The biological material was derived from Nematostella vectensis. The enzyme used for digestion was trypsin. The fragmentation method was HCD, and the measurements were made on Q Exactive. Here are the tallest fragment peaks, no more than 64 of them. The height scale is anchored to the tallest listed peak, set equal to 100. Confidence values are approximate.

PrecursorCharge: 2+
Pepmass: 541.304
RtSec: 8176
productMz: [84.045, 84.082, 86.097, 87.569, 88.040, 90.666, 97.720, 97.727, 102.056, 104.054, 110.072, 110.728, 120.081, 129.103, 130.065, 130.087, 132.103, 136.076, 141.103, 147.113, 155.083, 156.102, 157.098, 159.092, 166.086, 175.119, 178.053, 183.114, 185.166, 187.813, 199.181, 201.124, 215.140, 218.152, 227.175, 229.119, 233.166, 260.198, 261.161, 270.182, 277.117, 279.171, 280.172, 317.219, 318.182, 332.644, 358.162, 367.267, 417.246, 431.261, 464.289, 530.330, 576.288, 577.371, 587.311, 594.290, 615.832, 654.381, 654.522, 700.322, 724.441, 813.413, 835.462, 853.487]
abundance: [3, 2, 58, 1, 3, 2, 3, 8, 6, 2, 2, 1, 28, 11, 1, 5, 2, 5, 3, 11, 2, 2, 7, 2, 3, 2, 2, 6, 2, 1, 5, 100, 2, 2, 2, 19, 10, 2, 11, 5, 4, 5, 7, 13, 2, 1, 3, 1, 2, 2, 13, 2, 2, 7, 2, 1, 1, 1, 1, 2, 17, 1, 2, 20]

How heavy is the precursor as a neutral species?
Neutral mass = 2 × (m/z − 1.00728) = 1080.593 Da.

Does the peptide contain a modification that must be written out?
No modification to report.

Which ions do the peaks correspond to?
147.11 is y1 | 260.20 is y2 | 317.22 is y3 | 464.29 is y4 | 577.37 is y5 | 724.44 is y6 | 853.49 is y7 | 229.12 is b2 | 358.16 is b3 | 129.10 is y1-H2O | 130.09 is y1-NH3 | 88.04 is a1 | 201.12 is a2 | 233.17 is int FL-CO | 261.16 is int FL | 277.12 is int EF | 318.18 is int LFG | 84.05 is imm E-H2O | 84.08 is imm K-NH3 | 86.10 is imm L/I | 102.06 is imm E | 120.08 is imm F

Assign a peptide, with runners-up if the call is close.
DLEFLFGIK - 99%